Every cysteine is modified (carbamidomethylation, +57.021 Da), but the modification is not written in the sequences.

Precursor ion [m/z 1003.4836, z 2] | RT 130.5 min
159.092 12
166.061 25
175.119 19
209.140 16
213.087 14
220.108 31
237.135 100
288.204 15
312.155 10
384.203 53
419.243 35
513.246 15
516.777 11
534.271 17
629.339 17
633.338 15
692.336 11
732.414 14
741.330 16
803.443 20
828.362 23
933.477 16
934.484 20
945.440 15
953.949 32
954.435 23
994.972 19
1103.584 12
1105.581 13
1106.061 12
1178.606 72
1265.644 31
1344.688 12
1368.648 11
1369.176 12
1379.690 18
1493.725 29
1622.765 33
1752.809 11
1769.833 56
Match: VHFENNSPFMAVVDMLR, probability 99%
Formula: C89H136N24O25S2
Precursor mass error: -1.2 ppm
Matched intensity: 74%
Cleavages seen: 15 of 16
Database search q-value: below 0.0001
From protein: Dolichyl-diphosphooligosaccharide--protein glycosyltransferase subunit 1 (NEMVEDRAFT_v1g241029, A7RVR9)
Organism: Nematostella vectensis
Order taken from the database: P8-F9
Explained peaks: 175.119 -> y1, 209.140 -> a2, 237.135 -> b2, 288.204 -> y2, 384.203 -> b3, 419.243 -> y3, 513.246 -> b4, 534.271 -> y4, 633.338 -> y5, 732.414 -> y6, 741.330 -> b6, 803.443 -> y7, 828.362 -> b7, 934.484 -> y8, 945.440 -> y16-17^2, 953.949 -> y16^2, 994.972 -> precursor-17^2, 1178.606 -> y10, 1265.644 -> y11, 1379.690 -> y12, 1493.725 -> y13, 1622.765 -> y14, 1752.809 -> y15-17, 1769.833 -> y15

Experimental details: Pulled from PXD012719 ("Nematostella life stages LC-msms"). Biological source: Nematostella vectensis. The proteins were cleaved with trypsin. Measured on Q Exactive (HCD).